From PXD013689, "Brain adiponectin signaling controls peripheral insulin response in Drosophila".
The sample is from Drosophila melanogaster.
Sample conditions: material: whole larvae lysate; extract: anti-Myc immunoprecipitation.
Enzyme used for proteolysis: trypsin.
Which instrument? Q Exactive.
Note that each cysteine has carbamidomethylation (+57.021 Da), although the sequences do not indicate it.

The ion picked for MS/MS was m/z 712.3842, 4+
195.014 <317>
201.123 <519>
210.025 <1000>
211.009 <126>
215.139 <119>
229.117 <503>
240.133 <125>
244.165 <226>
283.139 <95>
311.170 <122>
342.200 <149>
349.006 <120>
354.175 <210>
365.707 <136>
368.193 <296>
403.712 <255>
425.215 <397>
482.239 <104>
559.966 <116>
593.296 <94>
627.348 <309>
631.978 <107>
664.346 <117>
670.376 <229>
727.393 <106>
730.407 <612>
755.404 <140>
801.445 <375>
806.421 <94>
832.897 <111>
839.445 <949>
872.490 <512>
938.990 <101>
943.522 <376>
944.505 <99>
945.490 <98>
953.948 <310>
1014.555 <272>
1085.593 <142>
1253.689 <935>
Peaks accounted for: 201.12 a2; 215.14 internal IT; 229.12 b2; 240.13 internal AAP; 283.14 internal PAGG; 311.17 internal AAPA; 342.20 b3; 354.18 internal PAGGA; 365.71 y7^2; 425.22 internal PAGGAA; 559.97 y20^3; 627.35 y14^2; 670.38 b6; 727.39 b7; 730.41 y7; 755.40 y18^2; 801.45 y8; 839.45 y20^2; 872.49 y9; 938.99 y23^2; 943.52 y10; 1014.56 y11; 1085.59 y12; 1253.69 y14
Candidates, best first:
1. DLITNIGSGVGAAPAGGAAPAAAAAAPAAESKK: very likely
PTMs: none
Chemical formula: C122H204N36O42
Monoisotopic mass: 2845.4934 Da
Intensity explained: 68%
Backbone bonds with an ion: 14 of 32
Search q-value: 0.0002
Organism: Drosophila melanogaster